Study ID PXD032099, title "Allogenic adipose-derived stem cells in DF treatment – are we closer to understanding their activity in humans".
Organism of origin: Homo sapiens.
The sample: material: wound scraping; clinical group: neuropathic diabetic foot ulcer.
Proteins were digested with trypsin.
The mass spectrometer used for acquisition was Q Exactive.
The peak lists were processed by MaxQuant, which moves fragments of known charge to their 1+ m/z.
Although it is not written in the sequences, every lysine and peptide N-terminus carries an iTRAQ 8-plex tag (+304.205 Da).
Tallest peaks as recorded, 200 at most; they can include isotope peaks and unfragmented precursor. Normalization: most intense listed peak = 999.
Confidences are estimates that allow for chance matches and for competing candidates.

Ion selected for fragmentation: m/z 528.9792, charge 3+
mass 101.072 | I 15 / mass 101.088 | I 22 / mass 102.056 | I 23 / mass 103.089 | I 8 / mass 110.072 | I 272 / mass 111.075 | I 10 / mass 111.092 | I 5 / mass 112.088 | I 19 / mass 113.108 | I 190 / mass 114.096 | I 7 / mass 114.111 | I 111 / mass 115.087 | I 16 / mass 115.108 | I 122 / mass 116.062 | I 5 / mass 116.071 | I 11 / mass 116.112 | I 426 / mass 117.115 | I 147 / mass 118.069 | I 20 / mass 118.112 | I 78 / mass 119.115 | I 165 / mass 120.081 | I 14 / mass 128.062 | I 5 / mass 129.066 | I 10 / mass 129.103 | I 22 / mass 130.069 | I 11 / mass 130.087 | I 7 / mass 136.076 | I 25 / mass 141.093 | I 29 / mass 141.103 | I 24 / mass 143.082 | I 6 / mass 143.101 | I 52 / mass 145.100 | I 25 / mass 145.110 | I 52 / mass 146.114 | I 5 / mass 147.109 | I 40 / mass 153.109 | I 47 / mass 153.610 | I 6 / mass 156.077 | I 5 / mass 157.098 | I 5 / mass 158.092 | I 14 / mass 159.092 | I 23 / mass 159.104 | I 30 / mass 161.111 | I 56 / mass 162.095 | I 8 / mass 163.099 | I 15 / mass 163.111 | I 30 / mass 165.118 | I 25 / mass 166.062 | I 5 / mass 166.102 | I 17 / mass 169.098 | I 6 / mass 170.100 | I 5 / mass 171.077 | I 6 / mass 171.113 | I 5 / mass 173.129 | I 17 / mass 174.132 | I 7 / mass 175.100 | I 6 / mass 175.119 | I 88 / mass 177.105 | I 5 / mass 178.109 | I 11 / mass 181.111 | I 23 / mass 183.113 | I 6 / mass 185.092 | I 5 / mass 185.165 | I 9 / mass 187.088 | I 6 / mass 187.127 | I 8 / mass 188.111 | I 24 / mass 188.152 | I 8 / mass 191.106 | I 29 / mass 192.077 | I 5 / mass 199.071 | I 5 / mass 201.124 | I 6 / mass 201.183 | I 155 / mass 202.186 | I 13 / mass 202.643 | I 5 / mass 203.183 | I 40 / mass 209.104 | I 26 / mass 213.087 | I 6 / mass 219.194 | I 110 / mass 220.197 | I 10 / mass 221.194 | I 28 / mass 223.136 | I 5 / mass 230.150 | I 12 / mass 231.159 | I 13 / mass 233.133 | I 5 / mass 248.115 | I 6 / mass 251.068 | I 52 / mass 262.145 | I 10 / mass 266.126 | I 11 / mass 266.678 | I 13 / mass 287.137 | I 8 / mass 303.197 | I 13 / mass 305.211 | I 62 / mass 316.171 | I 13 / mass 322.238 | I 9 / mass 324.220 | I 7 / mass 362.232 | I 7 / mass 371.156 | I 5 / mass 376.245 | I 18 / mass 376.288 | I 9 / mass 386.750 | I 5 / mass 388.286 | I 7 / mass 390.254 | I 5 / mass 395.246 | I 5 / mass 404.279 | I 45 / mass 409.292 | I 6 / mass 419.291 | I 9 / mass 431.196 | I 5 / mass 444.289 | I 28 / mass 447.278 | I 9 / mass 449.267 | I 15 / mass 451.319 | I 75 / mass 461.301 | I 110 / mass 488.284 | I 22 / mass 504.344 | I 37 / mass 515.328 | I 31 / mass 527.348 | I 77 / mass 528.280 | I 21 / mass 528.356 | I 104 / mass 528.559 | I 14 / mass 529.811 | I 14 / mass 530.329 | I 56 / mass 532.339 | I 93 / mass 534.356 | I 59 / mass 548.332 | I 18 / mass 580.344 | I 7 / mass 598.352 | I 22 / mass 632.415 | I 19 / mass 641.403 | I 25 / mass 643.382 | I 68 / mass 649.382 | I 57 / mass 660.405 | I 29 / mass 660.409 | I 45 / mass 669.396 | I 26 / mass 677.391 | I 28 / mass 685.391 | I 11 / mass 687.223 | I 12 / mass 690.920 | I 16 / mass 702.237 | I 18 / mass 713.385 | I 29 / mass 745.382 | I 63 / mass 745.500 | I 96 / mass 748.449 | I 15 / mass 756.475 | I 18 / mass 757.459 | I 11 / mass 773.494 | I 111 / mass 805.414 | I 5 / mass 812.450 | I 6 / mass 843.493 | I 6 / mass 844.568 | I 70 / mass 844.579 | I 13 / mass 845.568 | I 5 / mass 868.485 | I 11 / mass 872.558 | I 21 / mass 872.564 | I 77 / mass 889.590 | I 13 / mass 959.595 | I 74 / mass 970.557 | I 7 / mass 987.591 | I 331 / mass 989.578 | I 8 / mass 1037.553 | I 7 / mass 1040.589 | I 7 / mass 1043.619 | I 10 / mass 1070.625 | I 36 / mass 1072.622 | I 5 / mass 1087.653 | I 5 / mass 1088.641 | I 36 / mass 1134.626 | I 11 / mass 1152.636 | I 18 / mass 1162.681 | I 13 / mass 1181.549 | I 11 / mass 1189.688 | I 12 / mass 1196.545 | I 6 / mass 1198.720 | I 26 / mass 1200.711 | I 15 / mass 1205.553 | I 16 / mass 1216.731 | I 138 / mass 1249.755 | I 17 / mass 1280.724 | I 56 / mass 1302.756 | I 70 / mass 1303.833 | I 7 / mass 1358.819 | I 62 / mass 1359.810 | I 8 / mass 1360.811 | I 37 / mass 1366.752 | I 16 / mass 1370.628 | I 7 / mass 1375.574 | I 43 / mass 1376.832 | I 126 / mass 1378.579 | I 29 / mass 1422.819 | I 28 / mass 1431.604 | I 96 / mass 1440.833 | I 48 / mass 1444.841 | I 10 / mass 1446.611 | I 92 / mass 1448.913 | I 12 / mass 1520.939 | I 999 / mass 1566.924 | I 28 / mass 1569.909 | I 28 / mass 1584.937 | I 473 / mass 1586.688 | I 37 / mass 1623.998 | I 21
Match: RAQLVDM[Oxidation]K
Assignment confidence: highly likely, 90%
Modifications: oxidation on M7
Calculated monoisotopic mass: 1583.9279 Da
Precursor error: -7.6 ppm
Explained intensity: 38%
Neutral mass: 1583.916 Da
Annotated peaks: 101.07 Imm-Q; 112.09 Imm-R-NH3; 113.11 tag reporter; 114.11 tag reporter; 115.11 tag reporter; 116.11 tag reporter; 117.12 tag reporter; 118.11 tag reporter; 119.12 tag reporter; 231.16 b1 2+; 266.68 b2 2+; 305.21 tag ion; 451.32 y1; 515.33 b2-NH3; 534.36 y2-CH4SO; 580.34 y2-H2O; 598.35 y2; 632.42 a3; 643.38 b3-NH3; 649.38 y3-CH4SO; 660.41 b3; 713.39 y3; 745.50 a4; 748.45 y4-CH4SO; 756.48 b4-NH3; 773.49 b4; 812.45 y4; 844.57 a5; 845.57 a5 isotope; 872.56 b5; 959.60 a6; 970.56 b6-NH3; 987.59 b6; 1070.63 b7-CH4SO; 1134.63 b7; 1584.94 parent